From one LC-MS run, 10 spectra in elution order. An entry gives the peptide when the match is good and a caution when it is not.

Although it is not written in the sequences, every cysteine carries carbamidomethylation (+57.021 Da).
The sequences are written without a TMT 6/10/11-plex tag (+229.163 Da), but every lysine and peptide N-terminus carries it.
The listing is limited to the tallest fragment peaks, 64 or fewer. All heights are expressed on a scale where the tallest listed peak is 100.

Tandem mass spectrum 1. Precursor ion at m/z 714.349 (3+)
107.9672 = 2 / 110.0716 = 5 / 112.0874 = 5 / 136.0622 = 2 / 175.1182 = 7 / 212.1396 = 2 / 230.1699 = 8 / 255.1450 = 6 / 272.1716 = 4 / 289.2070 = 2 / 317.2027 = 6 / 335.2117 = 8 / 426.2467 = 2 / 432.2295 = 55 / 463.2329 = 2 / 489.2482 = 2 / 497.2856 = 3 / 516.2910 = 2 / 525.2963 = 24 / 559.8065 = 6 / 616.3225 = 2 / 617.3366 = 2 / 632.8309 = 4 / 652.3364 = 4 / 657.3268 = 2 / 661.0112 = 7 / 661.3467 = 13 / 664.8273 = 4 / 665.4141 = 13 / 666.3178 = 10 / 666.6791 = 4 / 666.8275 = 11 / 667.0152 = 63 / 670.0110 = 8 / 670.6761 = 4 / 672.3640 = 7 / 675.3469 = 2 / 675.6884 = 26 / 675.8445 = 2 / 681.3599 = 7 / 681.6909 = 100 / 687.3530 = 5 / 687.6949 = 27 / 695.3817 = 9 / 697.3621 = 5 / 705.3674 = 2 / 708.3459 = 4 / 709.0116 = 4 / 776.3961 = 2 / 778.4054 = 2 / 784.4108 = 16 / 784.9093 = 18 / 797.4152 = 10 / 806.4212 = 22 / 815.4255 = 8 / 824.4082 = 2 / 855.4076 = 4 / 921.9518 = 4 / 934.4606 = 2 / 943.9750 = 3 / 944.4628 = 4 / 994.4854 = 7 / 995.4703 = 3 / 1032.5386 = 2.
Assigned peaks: Imm-H 110.07, Imm-R-NH3 112.09, y1 175.12, intact tag 230.17, y2-NH3 255.15, y2 272.17, a1 289.21, b1 317.20, y7++ 426.25, b2 432.23, b3 489.25, y4 497.29, y9-H2O++ 516.29, y9++ 525.30, y10-H2O++ 559.81, p-H3PO4+++ 681.69, y6 695.38, p-H2O+++ 708.35, y15-H3PO4++ 806.42, y15++ 855.41, b8-H3PO4 994.49
Sequence: SN(+0.98)GPT(+79.97)HTSPTRPTPQPR
Reliability: 0.80
Runners-up: none
Measured neutral mass: 2140.025 Da

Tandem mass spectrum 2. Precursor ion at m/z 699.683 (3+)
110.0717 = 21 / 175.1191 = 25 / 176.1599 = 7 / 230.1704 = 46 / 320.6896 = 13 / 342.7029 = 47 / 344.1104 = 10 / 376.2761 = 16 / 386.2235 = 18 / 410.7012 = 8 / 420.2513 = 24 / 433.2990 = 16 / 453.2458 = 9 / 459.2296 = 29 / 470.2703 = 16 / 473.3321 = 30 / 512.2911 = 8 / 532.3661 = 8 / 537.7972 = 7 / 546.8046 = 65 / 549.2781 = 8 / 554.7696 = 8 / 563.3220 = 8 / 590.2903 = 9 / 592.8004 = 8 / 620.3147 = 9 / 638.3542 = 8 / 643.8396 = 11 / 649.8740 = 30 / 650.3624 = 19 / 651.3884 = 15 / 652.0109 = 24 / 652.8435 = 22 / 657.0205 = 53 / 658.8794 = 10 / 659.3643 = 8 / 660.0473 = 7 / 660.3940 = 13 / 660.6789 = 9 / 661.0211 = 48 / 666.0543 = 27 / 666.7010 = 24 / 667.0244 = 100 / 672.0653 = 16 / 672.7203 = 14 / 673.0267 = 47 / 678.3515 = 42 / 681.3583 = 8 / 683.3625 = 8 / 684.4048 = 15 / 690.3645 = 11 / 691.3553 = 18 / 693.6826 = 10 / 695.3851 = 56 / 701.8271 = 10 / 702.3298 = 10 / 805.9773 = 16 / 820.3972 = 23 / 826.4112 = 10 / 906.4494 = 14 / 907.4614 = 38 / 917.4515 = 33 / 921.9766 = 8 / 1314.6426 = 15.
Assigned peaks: y1 175.12, intact tag 230.17, b4-H3PO4++ 342.70, y8++ 410.70, y9++ 459.23, b8++ 554.77, b9++ 590.29, b11-H3PO4++ 638.35, b4-H3PO4 684.40, y8 820.40, y9 917.45, y14 1314.64
Sequence: RNTT(+79.97)PTGAAPPAGMTSTR isolated at M+1
Reliability: 0.70
Runners-up: RNT(+79.97)TPTGAAPPAGMTSTR isolated at M+1, probability 0.05
Localization is not certain.
Measured neutral mass: 2096.027 Da (M+1 peak)

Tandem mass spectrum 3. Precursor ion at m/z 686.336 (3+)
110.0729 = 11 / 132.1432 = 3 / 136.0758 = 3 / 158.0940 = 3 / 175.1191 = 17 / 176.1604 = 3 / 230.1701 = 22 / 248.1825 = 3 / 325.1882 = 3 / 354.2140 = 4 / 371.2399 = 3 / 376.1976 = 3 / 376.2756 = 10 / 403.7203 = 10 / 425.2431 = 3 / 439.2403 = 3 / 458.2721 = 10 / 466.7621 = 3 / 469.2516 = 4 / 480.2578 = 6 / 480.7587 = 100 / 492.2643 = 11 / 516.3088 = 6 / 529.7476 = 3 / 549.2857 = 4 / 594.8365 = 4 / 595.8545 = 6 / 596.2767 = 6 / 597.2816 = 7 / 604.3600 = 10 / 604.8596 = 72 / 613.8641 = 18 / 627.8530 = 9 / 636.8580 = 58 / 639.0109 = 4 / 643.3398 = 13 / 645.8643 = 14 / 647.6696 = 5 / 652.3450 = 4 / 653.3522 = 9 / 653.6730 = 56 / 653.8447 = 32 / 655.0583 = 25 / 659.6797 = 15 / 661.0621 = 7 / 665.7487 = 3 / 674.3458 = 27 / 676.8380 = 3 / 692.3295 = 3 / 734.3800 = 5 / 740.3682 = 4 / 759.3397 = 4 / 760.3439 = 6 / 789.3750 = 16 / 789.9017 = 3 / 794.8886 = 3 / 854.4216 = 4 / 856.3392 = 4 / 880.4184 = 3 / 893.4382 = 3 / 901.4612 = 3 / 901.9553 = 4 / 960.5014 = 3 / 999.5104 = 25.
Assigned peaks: y1-NH3 158.09, y1 175.12, intact tag 230.17, y3-NH3 354.21, y3 371.24, b5++ 403.72, b6++ 439.24, y4 458.27, b7-H3PO4++ 480.76, b2 492.26, b7++ 529.75, b10-H3PO4++ 643.34, p-H3PO4+++ 653.67, y6 674.35, b10++ 692.33, y14-H3PO4++ 734.38, y7 789.38, b13-H3PO4++ 794.89, b7-H3PO4 960.50, y9 999.51
Sequence: FDTGRAT(+79.97)PLN(+0.98)SESPVR
Reliability: 0.90
Runners-up: none
Theoretical neutral mass: 2055.9829 Da
Source protein: C2 domain-containing protein 2 (C2cd2, E9Q3C1)
Protein's organism: Mus musculus
Measured neutral mass: 2055.986 Da
Stretches of unproven order: F1-D2, T3-R5, P8-L9, S11-E12, P14-V15

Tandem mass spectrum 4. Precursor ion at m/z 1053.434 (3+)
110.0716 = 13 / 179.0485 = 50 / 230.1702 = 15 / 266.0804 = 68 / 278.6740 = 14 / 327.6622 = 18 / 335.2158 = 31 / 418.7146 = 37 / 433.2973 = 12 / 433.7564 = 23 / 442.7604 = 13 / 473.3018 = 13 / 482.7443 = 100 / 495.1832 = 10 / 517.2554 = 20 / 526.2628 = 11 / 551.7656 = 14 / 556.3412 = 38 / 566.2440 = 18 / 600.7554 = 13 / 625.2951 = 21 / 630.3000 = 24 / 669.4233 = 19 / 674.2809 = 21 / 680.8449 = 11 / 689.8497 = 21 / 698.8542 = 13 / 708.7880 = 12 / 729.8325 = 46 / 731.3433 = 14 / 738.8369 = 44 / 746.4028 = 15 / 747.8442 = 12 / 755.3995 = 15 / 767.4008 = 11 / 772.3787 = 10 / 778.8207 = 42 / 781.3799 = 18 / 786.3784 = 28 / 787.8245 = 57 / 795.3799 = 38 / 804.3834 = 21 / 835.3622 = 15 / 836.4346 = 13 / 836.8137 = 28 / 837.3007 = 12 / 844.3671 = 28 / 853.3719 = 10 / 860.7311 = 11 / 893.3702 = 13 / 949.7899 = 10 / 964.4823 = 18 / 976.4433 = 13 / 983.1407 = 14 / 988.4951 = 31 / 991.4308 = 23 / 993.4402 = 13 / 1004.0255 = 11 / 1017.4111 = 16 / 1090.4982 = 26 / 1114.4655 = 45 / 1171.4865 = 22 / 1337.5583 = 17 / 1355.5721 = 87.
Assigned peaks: Imm-H 110.07, y1 179.05, intact tag 230.17, y2 266.08, b3-H3PO4++ 278.67, b3++ 327.66, b4-H3PO4++ 335.22, b5-H3PO4++ 418.71, b2 473.30, b6-H3PO4++ 482.74, b3-H3PO4 556.34, b7-H3PO4++ 566.24, b4-H3PO4 669.42, b9-H3PO4++ 674.28, b4 767.40, b12-H2O++ 836.81, b12-NH3++ 837.30, b13-H3PO4++ 853.37, b6-H3PO4 964.48, y9 1017.41, y10 1114.47, y11 1171.49, y13-H2O 1337.56, y13 1355.57
Sequence: SRT(+79.97)LS(+79.97)QS(+79.97)SESGTLPSGPPGHTMEVSC
Reliability: 0.30
Runners-up: SRT(+79.97)LS(+79.97)QSS(+79.97)ESGTLPSGPPGHTMEVSC, probability 0.25; S(+79.97)RTLS(+79.97)QS(+79.97)SESGTLPSGPPGHTMEVSC, probability 0.15; S(+79.97)RTLS(+79.97)QSS(+79.97)ESGTLPSGPPGHTMEVSC, probability 0.15
Localization is not certain.
Source protein: Protein NDRG2 (Ndrg2, Q9QYG0)
Protein's organism: Mus musculus
Measured neutral mass: 3157.280 Da

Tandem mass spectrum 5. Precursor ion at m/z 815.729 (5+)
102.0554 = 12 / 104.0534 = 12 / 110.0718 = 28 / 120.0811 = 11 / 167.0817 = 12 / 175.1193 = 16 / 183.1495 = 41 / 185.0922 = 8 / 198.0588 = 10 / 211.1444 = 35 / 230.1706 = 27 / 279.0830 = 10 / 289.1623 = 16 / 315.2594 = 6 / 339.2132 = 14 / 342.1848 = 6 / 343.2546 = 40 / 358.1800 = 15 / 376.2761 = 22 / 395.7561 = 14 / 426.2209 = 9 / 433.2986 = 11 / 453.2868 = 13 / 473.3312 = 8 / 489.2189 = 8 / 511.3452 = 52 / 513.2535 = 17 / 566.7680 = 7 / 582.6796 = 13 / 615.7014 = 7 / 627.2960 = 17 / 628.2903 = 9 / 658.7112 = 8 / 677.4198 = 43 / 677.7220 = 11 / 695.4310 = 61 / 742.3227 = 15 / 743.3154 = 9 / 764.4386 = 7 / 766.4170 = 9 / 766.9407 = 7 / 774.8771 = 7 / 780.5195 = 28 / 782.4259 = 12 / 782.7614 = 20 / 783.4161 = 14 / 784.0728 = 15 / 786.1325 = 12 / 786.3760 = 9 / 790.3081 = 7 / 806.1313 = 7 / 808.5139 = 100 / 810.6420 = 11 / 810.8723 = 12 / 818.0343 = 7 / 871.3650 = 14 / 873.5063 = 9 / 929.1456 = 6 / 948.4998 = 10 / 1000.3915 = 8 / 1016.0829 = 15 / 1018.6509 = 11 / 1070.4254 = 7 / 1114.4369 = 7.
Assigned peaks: Imm-E 102.06, Imm-M 104.05, Imm-H 110.07, int PS-H2O 167.08, y1 175.12, int LP-CO 183.15, int PS 185.09, int LP 211.14, intact tag 230.17, int M(+15.99)M 279.08, y2 289.16, a1 315.26, b1 343.25, int PLM(+15.99) 358.18, y3 426.22, int PLM(+15.99)M 489.22, b3 511.35, y4 513.25, y5 627.30, b5-H2O 677.42, b5 695.43, y6 742.32, a6 780.52, b6 808.51, y7 871.37, b8 1018.65
Sequence: LPAPSLPLM(+15.99)MEGNGN(+0.98)GHEHCS(+79.97)DCENEEDNSHNR isolated at M+1
Reliability: 0.40
Runners-up: LPAPSLPLM(+15.99)MEGN(+0.98)GNGHEHCS(+79.97)DCENEEDNSHNR isolated at M+1, probability 0.35; LPAPSLPLMM(+15.99)EGNGNGHEHCS(+79.97)DCENEEDNSHNR isolated at M+2, probability 0.05; LPAPSLPLM(+15.99)MEGNGNGHEHCS(+79.97)DCENEEDNSHNR isolated at M+2, probability 0.05
Source protein: Glycylpeptide N-tetradecanoyltransferase 1 (Nmt1, O70310)
Protein's organism: Mus musculus
Measured neutral mass: 4073.609 Da (M+1 peak)

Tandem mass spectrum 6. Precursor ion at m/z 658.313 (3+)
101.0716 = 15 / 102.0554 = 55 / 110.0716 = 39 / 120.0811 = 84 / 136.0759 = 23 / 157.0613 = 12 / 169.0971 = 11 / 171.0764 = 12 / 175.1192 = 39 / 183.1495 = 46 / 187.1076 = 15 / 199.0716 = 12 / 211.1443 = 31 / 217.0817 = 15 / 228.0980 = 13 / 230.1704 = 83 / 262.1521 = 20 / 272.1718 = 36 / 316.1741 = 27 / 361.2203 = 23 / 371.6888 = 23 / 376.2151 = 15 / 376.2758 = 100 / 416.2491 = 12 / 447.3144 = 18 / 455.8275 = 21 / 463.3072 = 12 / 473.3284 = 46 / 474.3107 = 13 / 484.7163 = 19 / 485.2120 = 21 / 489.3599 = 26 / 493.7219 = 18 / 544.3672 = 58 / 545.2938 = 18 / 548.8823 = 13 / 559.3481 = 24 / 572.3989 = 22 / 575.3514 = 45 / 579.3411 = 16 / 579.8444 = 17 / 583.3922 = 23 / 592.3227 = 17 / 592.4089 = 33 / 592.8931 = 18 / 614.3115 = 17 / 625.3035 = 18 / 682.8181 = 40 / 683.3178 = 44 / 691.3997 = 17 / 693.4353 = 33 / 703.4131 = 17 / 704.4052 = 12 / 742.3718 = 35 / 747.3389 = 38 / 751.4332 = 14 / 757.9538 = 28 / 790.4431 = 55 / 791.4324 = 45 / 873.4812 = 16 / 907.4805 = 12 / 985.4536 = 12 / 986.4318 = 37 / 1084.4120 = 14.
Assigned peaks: Imm-Q 101.07, Imm-E 102.06, y1 175.12, intact tag 230.17, y2 262.15, y3 361.22, b1 416.25, y4 474.31, b2 545.29, y5 575.35, b3-H3PO4 614.31, y6 703.41, b4-H3PO4 742.37, y7 790.44, b6-H3PO4 986.43, b6 1084.41
Sequence: WES(+79.97)QQ(+0.98)DVSQTLVSR
Reliability: 0.55
Runners-up: WES(+79.97)QQDVSQTLVSR isolated at M+1, probability 0.30
The extra dalton could be deamidation or an isotope peak.
Source protein: Kinesin family member 13B (Kif13b, A0A286YCV9)
Protein's organism: Mus musculus
Measured neutral mass: 1971.917 Da

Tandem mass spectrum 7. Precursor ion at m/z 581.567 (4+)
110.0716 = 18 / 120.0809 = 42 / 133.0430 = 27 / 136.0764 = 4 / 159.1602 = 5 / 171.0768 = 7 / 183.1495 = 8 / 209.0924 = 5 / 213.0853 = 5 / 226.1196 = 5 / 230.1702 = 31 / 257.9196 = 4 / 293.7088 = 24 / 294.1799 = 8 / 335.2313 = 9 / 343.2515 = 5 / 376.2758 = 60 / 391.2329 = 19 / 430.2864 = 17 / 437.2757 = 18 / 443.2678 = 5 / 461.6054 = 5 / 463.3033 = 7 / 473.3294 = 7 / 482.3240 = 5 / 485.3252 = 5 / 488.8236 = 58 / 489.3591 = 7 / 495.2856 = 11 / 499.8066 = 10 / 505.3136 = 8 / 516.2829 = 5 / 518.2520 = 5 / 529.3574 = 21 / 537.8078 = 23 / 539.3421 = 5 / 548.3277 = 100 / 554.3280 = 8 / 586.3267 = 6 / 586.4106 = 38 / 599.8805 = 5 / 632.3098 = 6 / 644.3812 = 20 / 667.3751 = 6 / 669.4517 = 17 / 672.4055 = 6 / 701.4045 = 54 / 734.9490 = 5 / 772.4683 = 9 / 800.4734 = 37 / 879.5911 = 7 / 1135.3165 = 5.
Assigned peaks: Imm-C(cam) 133.04, intact tag 230.17, y3++ 293.71, y4-H3PO4++ 335.23, b1 343.25, y1 376.28, b2 430.29, y7-H3PO4++ 488.82, y2 489.36, b3 529.36, y7++ 537.81, y8-H3PO4++ 539.34, y3 586.41, b4 644.38, y4-H3PO4 669.45, b5 701.40, b6 800.47, y6-H3PO4 879.59
Sequence: LSVN(+0.98)GVCTSTPPLT(+79.97)PIK
Reliability: 0.90
Runners-up: none
Theoretical neutral mass: 2322.2312 Da
Source protein: ERBB receptor feedback inhibitor 1 (Errfi1, Q99JZ7)
Protein's organism: Mus musculus
Measured neutral mass: 2322.239 Da
Stretches of unproven order: C7-T10, P11-T14

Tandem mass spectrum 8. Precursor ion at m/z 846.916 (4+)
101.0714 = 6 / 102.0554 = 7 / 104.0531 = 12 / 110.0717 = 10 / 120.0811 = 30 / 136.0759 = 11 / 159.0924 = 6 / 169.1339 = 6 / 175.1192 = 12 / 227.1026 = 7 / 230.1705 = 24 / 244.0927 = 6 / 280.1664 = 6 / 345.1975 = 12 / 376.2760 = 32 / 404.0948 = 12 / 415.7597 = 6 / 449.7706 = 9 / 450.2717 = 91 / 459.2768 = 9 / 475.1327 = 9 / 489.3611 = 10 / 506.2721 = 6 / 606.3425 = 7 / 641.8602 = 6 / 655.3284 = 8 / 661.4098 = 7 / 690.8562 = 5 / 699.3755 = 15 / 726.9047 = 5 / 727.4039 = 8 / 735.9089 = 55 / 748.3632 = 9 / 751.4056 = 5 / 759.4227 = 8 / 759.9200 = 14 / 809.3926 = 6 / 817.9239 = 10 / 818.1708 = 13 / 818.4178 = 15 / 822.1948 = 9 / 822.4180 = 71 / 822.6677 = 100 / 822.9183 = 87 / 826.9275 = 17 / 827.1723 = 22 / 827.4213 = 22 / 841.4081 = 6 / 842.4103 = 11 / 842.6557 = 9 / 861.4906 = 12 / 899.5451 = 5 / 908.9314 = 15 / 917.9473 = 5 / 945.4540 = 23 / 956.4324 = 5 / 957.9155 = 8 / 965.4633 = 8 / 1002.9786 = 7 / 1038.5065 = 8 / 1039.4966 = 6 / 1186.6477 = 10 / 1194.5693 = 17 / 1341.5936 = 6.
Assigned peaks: Imm-Q 101.07, Imm-E 102.06, Imm-M 104.05, y1 175.12, intact tag 230.17, int DQ 244.09, b1 345.20, b3++ 415.76, b4-H2O++ 450.27, b4++ 459.28, y4 506.27, b7-H3PO4++ 606.34, b8-H3PO4++ 641.86, b7++ 655.33, b8++ 690.86, b9-H3PO4++ 699.38, y12-H2O++ 726.90, y12-NH3++ 727.40, y12++ 735.91, b9++ 748.36, p-H3PO4++++ 822.42, p-H3PO4++++ isotope 822.67, p-H3PO4++++ 2nd isotope 822.92, p-H2O++++ 842.41, p-NH3++++ 842.66, y7 861.49, b4-H2O 899.55, b13-H3PO4++ 908.93, y16++ 945.45, b13++ 957.92, y17++ 1002.98, y18++ 1038.51, y10 1186.65
Sequence: DKQSPS(+79.97)QAN(+0.98)GCSDQRPIDILEMLSR
Reliability: 0.90
Runners-up: none
Theoretical neutral mass: 3383.6257 Da
Source protein: mRNA-decapping enzyme 1A (Dcp1a, Q91YD3)
Protein's organism: Mus musculus
Measured neutral mass: 3383.635 Da
Stretches of unproven order: K2-Q3, P5-Q7, G10-D13, Q14-R15, P16-D18, I19-E21, M22-S24

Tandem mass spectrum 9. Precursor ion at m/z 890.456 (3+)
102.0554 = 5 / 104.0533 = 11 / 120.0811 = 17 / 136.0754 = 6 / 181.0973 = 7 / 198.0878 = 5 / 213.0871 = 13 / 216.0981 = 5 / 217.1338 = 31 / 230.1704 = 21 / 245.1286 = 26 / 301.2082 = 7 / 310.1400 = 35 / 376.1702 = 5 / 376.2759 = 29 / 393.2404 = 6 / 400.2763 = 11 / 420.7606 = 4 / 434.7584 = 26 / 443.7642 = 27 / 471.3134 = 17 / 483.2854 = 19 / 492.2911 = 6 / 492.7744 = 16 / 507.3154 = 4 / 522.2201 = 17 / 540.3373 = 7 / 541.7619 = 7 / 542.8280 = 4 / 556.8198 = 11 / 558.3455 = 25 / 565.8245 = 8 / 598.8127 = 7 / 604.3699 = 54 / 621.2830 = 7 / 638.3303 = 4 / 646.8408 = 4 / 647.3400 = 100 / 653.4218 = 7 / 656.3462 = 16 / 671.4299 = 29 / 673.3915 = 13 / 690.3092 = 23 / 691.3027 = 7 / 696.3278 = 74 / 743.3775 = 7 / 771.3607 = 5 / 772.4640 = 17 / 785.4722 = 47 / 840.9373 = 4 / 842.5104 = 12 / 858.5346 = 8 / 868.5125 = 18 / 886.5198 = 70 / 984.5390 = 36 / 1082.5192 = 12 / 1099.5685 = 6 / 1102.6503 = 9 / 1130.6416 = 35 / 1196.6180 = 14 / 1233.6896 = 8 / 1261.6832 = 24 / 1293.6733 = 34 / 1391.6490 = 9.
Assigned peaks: Imm-M 104.05, Imm-F 120.08, int NT-H2O 198.09, int PD 213.09, int NT 216.10, int PF-CO 217.13, intact tag 230.17, int PF 245.13, b1 301.21, int PPD 310.14, y1 376.28, b2 400.28, b3 471.31, y7-H3PO4++ 492.77, y2 507.32, int PPDPD 522.22, b4-H2O 540.34, y7++ 541.76, b4 558.35, y9-H3PO4++ 598.81, y3 604.37, y10-H3PO4++ 647.34, b5-H2O 653.42, b5 671.43, y4-H3PO4 673.39, y10++ 696.33, y4 771.36, y5-H3PO4 772.46, b6 785.47, b7-H2O 868.51, b7 886.52, y7-H3PO4 984.54, y7 1082.52, y8-H3PO4 1099.57, a9 1102.65, b9 1130.64, y9-H3PO4 1196.62, y10-H3PO4 1293.67, y10 1391.65
Sequence: AVASLNTPFM(+15.99)PPDPDVS(+79.97)PMK isolated at M+1
Reliability: 0.99
Runners-up: none
Theoretical neutral mass: 2667.3095 Da
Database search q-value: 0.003
Source protein: Bifunctional epoxide hydrolase 2 (Ephx2, P34914)
Protein's organism: Mus musculus
Measured neutral mass: 2668.346 Da (M+1 peak)
Stretches of unproven order: P8-F9, P11-D13, P14-V16

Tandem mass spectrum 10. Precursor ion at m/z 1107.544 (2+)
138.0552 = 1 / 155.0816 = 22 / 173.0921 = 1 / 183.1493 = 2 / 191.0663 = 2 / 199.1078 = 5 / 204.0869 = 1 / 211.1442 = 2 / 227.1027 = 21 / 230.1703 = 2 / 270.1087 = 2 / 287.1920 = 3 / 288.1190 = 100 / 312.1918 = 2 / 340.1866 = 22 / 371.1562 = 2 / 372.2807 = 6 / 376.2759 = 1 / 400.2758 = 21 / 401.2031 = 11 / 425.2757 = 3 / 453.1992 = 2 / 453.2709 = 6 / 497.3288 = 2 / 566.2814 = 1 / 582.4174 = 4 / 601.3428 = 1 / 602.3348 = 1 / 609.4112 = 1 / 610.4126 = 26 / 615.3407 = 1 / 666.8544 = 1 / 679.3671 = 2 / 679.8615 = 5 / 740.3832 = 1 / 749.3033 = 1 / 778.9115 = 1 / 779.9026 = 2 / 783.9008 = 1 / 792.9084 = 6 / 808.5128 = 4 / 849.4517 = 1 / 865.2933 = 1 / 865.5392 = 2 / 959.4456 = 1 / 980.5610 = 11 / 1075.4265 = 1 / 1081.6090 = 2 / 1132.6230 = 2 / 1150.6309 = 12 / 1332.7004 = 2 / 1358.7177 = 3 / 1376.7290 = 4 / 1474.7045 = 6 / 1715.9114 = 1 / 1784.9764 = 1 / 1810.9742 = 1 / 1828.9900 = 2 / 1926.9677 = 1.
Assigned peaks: int PG 155.08, int IP-CO 183.15, y2 191.07, int PT 199.11, int IP 211.14, int PE 227.10, intact tag 230.17, y3-H2O 270.11, b1 287.19, y3 288.12, int LPT 312.19, int PEL 340.19, int PTGD 371.16, a2 372.28, b2 400.28, y4 401.20, int PEPE 453.20, int PELL 453.27, b3 497.33, int PEPEL 566.28, a4 582.42, b4 610.41, int PEPELL 679.37, y7 740.38, b6 808.51, b7 865.54, b8 980.56, b9 1081.61, b10-H3PO4 1150.63, b12-H3PO4 1376.73, b12 1474.70, b15-H3PO4 1715.91, b16-H3PO4 1828.99, b16 1926.97
Sequence: GIPLPTGDTS(+79.97)PEPELLPGD
Reliability: 0.99
Runners-up: none
Theoretical neutral mass: 2213.0708 Da
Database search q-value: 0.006
Source protein: Eukaryotic translation initiation factor 3 subunit G (Eif3g, Q9Z1D1)
Protein's organism: Mus musculus
Measured neutral mass: 2213.073 Da
Stretches of unproven order: P5-T6, S10-E12, P13-L15, G18-D19

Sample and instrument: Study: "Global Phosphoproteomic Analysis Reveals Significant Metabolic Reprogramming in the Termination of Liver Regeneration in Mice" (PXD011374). The analysed material came from Mus musculus. Liver lysed in 8 M urea, reduced, alkylated and trypsin-digested. Peptides TMT-labelled and pooled, fractionated by high-pH reverse-phase HPLC into 12 fractions, IMAC phosphopeptide enrichment, then LC-MS/MS on a Q Exactive Plus. Conditions of this sample: material: liver; extract: phosphopeptides (IMAC enrichment). Proteins were digested with trypsin. Run on Q Exactive Plus, fragmented with HCD.